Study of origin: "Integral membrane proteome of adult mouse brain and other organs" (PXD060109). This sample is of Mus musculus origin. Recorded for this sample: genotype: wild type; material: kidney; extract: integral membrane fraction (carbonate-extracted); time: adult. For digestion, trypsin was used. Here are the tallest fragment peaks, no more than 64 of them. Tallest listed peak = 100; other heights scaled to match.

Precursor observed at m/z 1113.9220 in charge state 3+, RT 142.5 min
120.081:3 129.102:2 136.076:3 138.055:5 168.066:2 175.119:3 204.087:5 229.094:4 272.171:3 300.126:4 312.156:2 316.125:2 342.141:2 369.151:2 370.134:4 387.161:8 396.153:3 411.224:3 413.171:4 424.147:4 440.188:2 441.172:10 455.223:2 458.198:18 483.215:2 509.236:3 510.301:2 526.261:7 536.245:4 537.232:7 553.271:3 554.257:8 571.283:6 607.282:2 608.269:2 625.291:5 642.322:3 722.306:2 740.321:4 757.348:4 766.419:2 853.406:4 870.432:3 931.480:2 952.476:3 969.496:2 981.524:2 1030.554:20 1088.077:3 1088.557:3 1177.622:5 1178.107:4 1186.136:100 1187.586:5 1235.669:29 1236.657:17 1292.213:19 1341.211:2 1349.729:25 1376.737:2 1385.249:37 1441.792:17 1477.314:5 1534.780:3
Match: ASNNALADLVPVDVVVNTSLAAAWYSGVNRPR
Probability correct: 0.90
Other possibilities: none
PTMs: none
Chemical formula: C147H235N43O46
Theoretical neutral mass: 3338.7371 Da
Intensity explained: 80%
Protein: Fatty acyl-CoA reductase 1 (Far1, Q922J9)
Protein positions: 267-298
Taxon: Mus musculus
Measured neutral mass: 3338.744 Da
Order taken from the database: A1-N4, P11-V12, V16-R30
Marked peaks: immonium Y = 136.08 | y1 = 175.12 | int. NN = 229.09 | y2 = 272.17 | int. PVD = 312.16 | int. SNN = 316.13 | b4-H2O = 369.15 | b4-NH3 = 370.13 | b4 = 387.16 | int. VPVD = 411.22 | b5-H2O = 440.19 | b5-NH3 = 441.17 | b5 = 458.20 | b6-H2O = 553.27 | b6-NH3 = 554.26 | b6 = 571.28 | b7-NH3 = 625.29 | b7 = 642.32 | b8-NH3 = 740.32 | b8 = 757.35 | b9-NH3 = 853.41 | b9 = 870.43 | y17^2 = 931.48 | b10-NH3 = 952.48 | b10 = 969.50 | y19^2 = 1030.55 | y20^2 = 1088.08 | y22-NH3^2 = 1177.62 | y22^2 = 1186.14 | y10-H2O = 1187.59 | y23^2 = 1235.67 | y24^2 = 1292.21 | y25-NH3^2 = 1341.21 | y25^2 = 1349.73 | y26-NH3^2 = 1376.74 | y26^2 = 1385.25 | y27^2 = 1441.79 | y28^2 = 1477.31 | b30^2 = 1534.78